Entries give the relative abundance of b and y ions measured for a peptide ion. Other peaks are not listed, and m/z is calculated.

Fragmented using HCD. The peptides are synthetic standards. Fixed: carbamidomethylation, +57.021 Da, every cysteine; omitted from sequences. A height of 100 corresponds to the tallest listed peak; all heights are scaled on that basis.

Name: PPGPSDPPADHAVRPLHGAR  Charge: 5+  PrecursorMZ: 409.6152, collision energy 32
175.119 / 13% y1,
195.113 / 4% b2,
220.622 / 3% y4^2,
252.134 / 26% b3,
303.178 / 9% y3,
349.187 / 6% b4,
371.884 / 22% y10^3,
403.741 / 3% y7^2,
410.227 / 12% y11^3,
433.906 / 15% y12^3,
436.219 / 12% b5,
440.236 / 6% y4,
453.275 / 18% y8^2,
466.257 / 100% y13^3,
488.794 / 45% y9^2,
498.608 / 25% y14^3,
551.246 / 68% b6,
557.323 / 66% y10^2,
598.312 / 2% y17^3,
614.837 / 30% y11^2,
650.355 / 60% y12^2,
698.881 / 42% y13^2,
747.408 / 4% y14^2

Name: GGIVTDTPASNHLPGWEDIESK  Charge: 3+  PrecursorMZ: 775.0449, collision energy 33
147.113 / 13% y1,
228.134 / 100% b3,
234.145 / 35% y2,
327.203 / 19% b4,
363.187 / 15% y3,
428.250 / 7% b5,
476.271 / 17% y4,
530.751 / 5% y9^2,
591.298 / 11% y5,
644.325 / 2% b7,
720.341 / 9% y6,
756.360 / 5% y13^2,
791.878 / 4% y14^2,
840.405 / 43% y15^2,
890.929 / 25% y16^2,
906.420 / 6% y7,
948.442 / 20% y17^2,
963.442 / 7% y8,
998.966 / 38% y18^2,
1048.500 / 15% y19^2,
1060.495 / 96% y9,
1173.579 / 10% y10,
1310.638 / 5% y11,
1424.680 / 3% y12

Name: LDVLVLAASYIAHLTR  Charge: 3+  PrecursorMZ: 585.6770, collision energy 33
175.119 / 53% y1,
229.118 / 100% b2,
276.167 / 14% y2,
328.187 / 89% b3,
441.271 / 16% b4,
480.767 / 33% y8^2,
516.285 / 33% y9^2,
526.310 / 30% y4,
551.804 / 36% y10^2,
597.347 / 82% y5,
608.346 / 50% y11^2,
657.880 / 29% y12^2,
710.431 / 44% y6,
873.494 / 42% y7,
960.526 / 62% y8,
1031.563 / 48% y9,
1102.600 / 68% y10

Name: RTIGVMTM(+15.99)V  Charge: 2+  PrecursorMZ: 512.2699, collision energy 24
118.086 / 20% y1,
265.122 / 61% y2,
366.169 / 52% y3,
380.213 / 23% b7^2,
453.730 / 27% b8^2,
497.210 / 43% y4,
527.330 / 85% b5,
658.370 / 100% b6,
759.418 / 87% b7,
906.454 / 57% b8

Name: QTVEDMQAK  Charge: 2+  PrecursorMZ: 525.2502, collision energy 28
147.113 / 20% y1,
218.150 / 26% y2,
230.114 / 14% b2,
329.182 / 13% b3,
346.208 / 11% y3,
410.697 / 18% y7^2,
477.249 / 34% y4,
573.251 / 3% b5,
592.276 / 68% y5,
704.292 / 7% b6,
721.319 / 100% y6,
820.387 / 52% y7,
921.435 / 13% y8

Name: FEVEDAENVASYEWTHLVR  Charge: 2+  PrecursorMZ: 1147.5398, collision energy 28
175.119 / 18% y1,
274.187 / 13% y2,
277.118 / 29% b2,
376.187 / 14% b3,
387.271 / 15% y3,
505.229 / 8% b4,
524.330 / 25% y4,
620.256 / 12% b5,
625.378 / 23% y5,
691.293 / 14% b6,
737.875 / 2% y12^2,
811.457 / 28% y6,
820.336 / 16% b7,
837.915 / 18% y14^2,
895.429 / 14% y15^2,
934.379 / 16% b8,
940.500 / 30% y7,
959.950 / 16% y16^2,
1009.484 / 27% y17^2,
1033.447 / 34% b9,
1074.006 / 4% y18^2,
1103.563 / 28% y8,
1190.595 / 56% y9,
1261.632 / 100% y10,
1354.580 / 2% b12,
1360.701 / 20% y11,
1474.744 / 26% y12,
1483.622 / 2% b13,
1603.786 / 11% y13,
1674.823 / 6% y14,
1789.850 / 3% y15

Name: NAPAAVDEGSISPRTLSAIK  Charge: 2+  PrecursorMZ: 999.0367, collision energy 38
147.113 / 42% y1,
186.087 / 19% b2,
260.197 / 13% y2,
283.140 / 61% b3,
354.177 / 20% b4,
418.266 / 15% y4,
425.214 / 20% b5,
679.886 / 12% y13^2,
885.552 / 59% y8,
972.584 / 52% y9,
1085.668 / 18% y10,
1172.700 / 19% y11,
1229.721 / 78% y12,
1358.764 / 69% y13,
1473.791 / 100% y14,
1572.859 / 41% y15

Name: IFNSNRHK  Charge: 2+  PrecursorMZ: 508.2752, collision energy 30
147.113 / 94% y1,
261.160 / 34% b2,
378.199 / 22% y6^2,
451.733 / 61% y7^2,
641.348 / 41% y5,
755.391 / 100% y6,
869.438 / 44% b7,
902.459 / 41% y7

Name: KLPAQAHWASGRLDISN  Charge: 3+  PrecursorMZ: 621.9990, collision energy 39
133.061 / 54% y1,
220.093 / 26% y2,
242.186 / 35% b2,
373.719 / 3% b7^2,
628.313 / 31% y11^2,
717.389 / 14% y6,
763.379 / 16% y14^2,
774.410 / 18% y7,
811.905 / 31% y15^2,
861.442 / 57% y8,
932.480 / 100% y9,
1118.559 / 94% y10,
1255.618 / 33% y11,
1326.655 / 16% y12